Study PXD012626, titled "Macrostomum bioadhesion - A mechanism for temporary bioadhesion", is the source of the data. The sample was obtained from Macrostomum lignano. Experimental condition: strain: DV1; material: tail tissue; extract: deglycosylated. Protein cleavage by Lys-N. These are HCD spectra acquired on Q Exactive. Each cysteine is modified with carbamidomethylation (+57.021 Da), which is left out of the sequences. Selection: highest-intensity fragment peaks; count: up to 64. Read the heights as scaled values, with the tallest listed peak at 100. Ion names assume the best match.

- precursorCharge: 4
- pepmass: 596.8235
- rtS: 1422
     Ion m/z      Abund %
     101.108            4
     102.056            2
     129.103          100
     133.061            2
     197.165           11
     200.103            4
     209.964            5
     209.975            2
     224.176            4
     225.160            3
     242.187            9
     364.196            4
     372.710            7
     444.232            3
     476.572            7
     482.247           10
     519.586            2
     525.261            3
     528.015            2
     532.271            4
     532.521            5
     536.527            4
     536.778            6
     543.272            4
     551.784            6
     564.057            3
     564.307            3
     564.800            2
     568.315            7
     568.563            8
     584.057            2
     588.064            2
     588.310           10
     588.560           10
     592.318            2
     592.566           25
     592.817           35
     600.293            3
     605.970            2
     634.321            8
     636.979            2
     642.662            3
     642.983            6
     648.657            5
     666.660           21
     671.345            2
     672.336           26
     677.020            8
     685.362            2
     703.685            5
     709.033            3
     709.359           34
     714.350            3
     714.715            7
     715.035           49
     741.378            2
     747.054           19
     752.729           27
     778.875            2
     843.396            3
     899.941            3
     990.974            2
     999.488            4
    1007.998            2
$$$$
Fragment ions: a1 (101.11); imm E (102.06); y1 (133.06); b2-H2O (224.18); b2-NH3 (225.16); b2 (242.19); y6-NH3^2 (364.20); y6^2 (372.71); y12^3 (482.25); y13^3 (525.26); y18^4 (536.53); y18^4 M+1 (536.78); y9-NH3^2 (543.27); y9^2 (551.78); y19^4 (564.80); p-H2O^4 (592.32); p-NH3^4 (592.57); p-NH3^4 M+1 (592.82); y10-H2O^2 (600.29); y15^3 (605.97); y16^3 (648.66); y17^3 (672.34); y12-NH3^2 (714.35); y18^3 (715.04); y19^3 (752.73); y13-NH3^2 (778.88); y14-NH3^2 (843.40); y15-NH3^2 (899.94); y17-NH3^2 (999.49); y17^2 (1008.00)
Candidates, best first:
  KLKAQLEEARDQTEAVRREN (99%)
Elemental formula: C98H170N34O35
Monoisotopic mass: 2383.2568 Da
Cleavages seen: 10 of 19
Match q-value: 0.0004
Measured neutral mass: 2383.265 Da
Stretches of unproven order: L6-E7, A9-D11, Q12-E14, A15-E19